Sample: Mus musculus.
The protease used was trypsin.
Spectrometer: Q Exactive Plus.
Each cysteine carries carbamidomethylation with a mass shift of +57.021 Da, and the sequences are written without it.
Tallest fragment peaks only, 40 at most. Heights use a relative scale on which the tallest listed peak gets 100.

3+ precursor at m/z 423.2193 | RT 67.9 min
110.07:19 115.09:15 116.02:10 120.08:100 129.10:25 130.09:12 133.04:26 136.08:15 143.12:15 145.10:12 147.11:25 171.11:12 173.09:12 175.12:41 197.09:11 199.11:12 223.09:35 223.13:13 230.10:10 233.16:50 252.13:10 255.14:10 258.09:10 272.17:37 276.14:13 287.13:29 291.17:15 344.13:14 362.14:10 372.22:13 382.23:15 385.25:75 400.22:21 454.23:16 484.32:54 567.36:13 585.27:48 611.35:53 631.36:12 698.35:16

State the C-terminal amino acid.
Arginine (R)

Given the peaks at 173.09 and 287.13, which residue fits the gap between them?
Delta = 114.04; match: asparagine (N) (residue mass 114.04).

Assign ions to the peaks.
- y1, 175.12
- y3, 385.25
- y5, 611.35
- b2, 173.09
- b3, 287.13
- b4, 400.22
- a2, 145.10
- a4, 372.22
- imm. C(cam), 133.04

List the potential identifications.
TANIPCPEPIR
Estimated probability: 98%

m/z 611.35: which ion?
That peak, m/z 611.35, is y5: the last 5 residues (PEPIR), charge 1+.

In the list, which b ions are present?
b2, b3 and b4.